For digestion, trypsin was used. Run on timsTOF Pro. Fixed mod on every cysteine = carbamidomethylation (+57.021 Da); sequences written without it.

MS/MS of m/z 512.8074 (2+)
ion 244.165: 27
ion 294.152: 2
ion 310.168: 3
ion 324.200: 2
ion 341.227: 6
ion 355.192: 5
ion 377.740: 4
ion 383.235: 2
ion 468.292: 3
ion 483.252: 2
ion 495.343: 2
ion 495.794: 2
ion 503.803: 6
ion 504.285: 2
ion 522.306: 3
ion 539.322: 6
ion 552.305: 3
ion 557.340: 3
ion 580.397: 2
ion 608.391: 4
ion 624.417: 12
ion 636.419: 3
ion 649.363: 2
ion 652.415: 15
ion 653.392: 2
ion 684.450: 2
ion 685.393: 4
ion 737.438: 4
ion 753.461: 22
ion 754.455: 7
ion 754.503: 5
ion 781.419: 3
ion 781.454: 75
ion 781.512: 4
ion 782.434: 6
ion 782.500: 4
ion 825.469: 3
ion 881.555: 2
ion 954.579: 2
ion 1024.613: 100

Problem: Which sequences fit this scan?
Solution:
1. ALRPTLEPK	strong

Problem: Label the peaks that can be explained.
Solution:
- y2, 244.17
- b3, 341.23
- b5, 539.32
- b6, 652.42
- b7, 781.45
- y3-H2O, 355.19
- y8-H2O++, 468.29
- b3-NH3, 324.20
- b5-NH3, 522.31
- a6, 624.42
- a7, 753.46
- p-H2O++, 503.80
- p, 1024.61

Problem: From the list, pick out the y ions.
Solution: y2.

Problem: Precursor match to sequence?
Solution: That is an error of -7.2 ppm, since the calculated m/z is 512.8111.

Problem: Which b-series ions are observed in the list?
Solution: b3, b5, b6 and b7.

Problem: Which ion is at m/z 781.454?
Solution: Ion: b7. m/z: 781.454. Corresponds to the first 7 residues (ALRPTLE), charge 1+.